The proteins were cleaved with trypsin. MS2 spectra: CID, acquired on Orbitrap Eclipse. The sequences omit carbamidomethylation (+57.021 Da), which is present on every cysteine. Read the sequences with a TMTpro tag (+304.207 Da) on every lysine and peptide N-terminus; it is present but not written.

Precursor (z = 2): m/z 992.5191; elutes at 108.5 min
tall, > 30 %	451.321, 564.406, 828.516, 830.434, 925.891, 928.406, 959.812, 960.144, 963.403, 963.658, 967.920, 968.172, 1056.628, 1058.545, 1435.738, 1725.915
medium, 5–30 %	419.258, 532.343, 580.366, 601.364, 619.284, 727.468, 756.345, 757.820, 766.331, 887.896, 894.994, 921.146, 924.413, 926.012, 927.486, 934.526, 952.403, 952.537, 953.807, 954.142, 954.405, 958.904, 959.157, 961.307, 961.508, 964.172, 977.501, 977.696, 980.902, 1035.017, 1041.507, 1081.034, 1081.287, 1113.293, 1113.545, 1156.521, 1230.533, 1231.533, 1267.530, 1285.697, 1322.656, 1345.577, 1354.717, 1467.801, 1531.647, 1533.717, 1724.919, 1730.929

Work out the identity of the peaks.
mz,ion
451.321,y1
564.406,y2
727.468,y3
828.516,y4
1056.628,y6
1285.697,y8
419.258,b1
532.343,b2
928.406,b5
1156.521,b7
1533.717,b10
1354.717,y9-98
1467.801,y10-98
601.364,b3-98
830.434,b5-98
1058.545,b7-98
1322.656,b9-98
1435.738,b10-98

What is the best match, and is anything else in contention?
* NIS[Phospho]NDIDTYIK (confidence 99%)

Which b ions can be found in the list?
b1, b2, b5, b7 and b10.

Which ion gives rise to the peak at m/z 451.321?
Peak m/z 451.321 -> y1: the last residue (K), charge 1+.

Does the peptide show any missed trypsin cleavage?
No missed sites.